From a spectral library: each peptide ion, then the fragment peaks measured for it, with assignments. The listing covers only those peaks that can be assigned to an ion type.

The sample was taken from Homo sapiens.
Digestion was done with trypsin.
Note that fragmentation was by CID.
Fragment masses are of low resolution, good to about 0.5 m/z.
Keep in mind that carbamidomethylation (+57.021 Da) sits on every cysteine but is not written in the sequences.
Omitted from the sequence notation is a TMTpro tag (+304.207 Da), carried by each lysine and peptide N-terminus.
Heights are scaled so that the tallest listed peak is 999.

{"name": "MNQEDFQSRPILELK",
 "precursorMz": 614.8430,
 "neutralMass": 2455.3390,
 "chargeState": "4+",
 "mz": [451.4, 947.2, 564.6, 593.9, 694.6, 825.9, 643.0, 452.4, 599.3, 882.7, 565.5, 587.0],
 "y": [999, 796, 403, 214, 206, 196, 173, 173, 151, 142, 116, 83],
 "ion": ["y1+", "b13++", "y2+", "y12+++", "y9++", "b11++ or y11++", "b8++", "y1+ M+1", "b7++", "b12++", "y2+ M+1", "y7++"]}
How sure: firm, 99%

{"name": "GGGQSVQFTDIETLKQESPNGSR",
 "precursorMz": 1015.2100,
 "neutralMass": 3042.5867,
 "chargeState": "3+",
 "mz": [882.2, 1214.4, 1281.9, 617.4, 1085.8, 1258.0, 1306.8, 1149.6, 874.5, 530.4, 1435.7, 918.7, 790.6, 1220.8, 761.3, 990.0, 1065.8, 746.4, 691.5, 1521.1, 772.6, 1282.7, 1127.9, 604.4, 1342.0, 1763.2],
 "y": [999, 685, 684, 638, 410, 377, 374, 356, 342, 318, 294, 264, 264, 259, 259, 256, 241, 238, 234, 208, 187, 184, 172, 155, 147, 146],
 "ion": ["y13++", "b17++", "b10+", "y6+", "b15++", "b18++", "y9+", "b16++ or b9-NH3+", "y8+", "y5+", "b22++", "b7+", "b6+", "y19++", "y11++", "y15++", "b8+", "y7+", "b5+", "y11+", "b6-H2O+", "b10+ M+1", "y17++", "b4+", "y22++", "y13+"]}
How sure: firm, 99%

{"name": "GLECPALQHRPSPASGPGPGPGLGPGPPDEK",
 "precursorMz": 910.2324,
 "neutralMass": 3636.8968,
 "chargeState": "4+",
 "mz": [847.0, 1298.5, 1269.9, 1136.4, 445.4, 809.4, 1059.4, 550.9, 684.6, 1100.8, 1043.8, 889.7, 522.5, 761.7, 734.2, 1375.4, 982.2, 1086.9, 792.6, 1063.6, 758.0, 580.6, 946.7, 874.9, 1213.3, 953.8, 1045.0, 451.5, 871.7],
 "y": [999, 935, 797, 591, 419, 381, 375, 365, 356, 350, 350, 332, 288, 274, 267, 212, 192, 173, 160, 151, 138, 137, 123, 120, 114, 107, 105, 104, 83],
 "ion": ["b23+++", "b24++", "b23++", "b20++", "y5++", "b22+++", "b18++", "y8++", "y11++", "y8+", "y7+", "y5+", "y7++", "y13++", "b10++", "b26++", "b16++ or b28+++", "y21++", "y4+", "b30+++", "b20+++", "y2+", "y6+", "b13++", "b22++", "b15++", "y7+ M+1", "y1+", "y5-H2O+"]}
How sure: firm, 99%